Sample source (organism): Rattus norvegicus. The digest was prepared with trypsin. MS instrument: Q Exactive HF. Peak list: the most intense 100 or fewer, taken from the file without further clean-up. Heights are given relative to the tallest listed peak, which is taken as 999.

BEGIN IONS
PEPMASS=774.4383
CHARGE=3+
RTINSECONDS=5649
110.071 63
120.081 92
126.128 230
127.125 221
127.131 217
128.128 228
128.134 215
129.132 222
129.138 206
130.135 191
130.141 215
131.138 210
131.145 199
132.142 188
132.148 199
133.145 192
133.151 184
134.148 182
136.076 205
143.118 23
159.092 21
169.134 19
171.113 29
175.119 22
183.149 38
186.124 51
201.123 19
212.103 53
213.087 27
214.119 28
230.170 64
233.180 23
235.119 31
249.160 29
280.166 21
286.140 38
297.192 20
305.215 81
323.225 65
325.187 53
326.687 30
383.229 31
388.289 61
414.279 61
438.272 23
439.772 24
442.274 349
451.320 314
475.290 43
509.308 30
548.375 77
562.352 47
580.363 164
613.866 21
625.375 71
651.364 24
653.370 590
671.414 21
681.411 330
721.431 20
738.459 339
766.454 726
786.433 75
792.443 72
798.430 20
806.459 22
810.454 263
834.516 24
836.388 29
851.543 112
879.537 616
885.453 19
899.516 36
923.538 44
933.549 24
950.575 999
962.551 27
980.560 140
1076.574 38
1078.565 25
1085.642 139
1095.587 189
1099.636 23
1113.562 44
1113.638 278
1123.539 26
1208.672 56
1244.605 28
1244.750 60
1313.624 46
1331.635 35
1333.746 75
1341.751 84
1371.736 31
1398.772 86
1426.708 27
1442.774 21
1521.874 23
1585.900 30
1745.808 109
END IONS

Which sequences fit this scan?
[+304.2071]-HPNILAYIDGLETEK[+304.2071] (99%)

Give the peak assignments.
m/z 110.071: immonium H
m/z 126.128: tag reporter
m/z 127.125: tag reporter
m/z 127.131: tag reporter
m/z 128.128: tag reporter
m/z 128.134: tag reporter
m/z 129.132: tag reporter
m/z 129.138: tag reporter
m/z 130.135: tag reporter
m/z 130.141: tag reporter
m/z 131.138: tag reporter
m/z 131.145: tag reporter
m/z 132.142: tag reporter
m/z 132.148: tag reporter
m/z 133.145: tag reporter
m/z 133.151: tag reporter
m/z 134.148: tag reporter
m/z 136.076: immonium Y
m/z 143.118: internal GL-CO
m/z 171.113: internal GL
m/z 212.103: internal PN
m/z 286.140: internal IDG
m/z 305.215: intact tag
m/z 325.187: internal PNI
m/z 414.279: a1
m/z 438.272: internal PNIL
m/z 442.274: b1
m/z 451.320: y1
m/z 509.308: internal PNILA
m/z 562.352: y2-H2O
m/z 580.363: y2
m/z 613.866: b8^2+
m/z 625.375: a3
m/z 653.370: b3
m/z 681.411: y3
m/z 738.459: a4
m/z 766.454: b4
m/z 792.443: y4-H2O
m/z 810.454: y4
m/z 851.543: a5
m/z 879.537: b5
m/z 923.538: y5
m/z 933.549: b6-NH3
m/z 950.575: b6
m/z 962.551: y6-H2O
m/z 980.560: y6
m/z 1078.565: y7-NH3
m/z 1085.642: a7
m/z 1095.587: y7
m/z 1113.638: b7
m/z 1208.672: y8
m/z 1341.751: b9
m/z 1371.736: y9
m/z 1398.772: b10
m/z 1442.774: y10

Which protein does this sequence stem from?
N-terminal kinase-like protein (Scyl1, Q5M9F8), residues 73 to 87.

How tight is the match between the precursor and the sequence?
Using the theoretical m/z of 774.4381, one obtains an error of +0.3 ppm.

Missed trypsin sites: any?
It has none.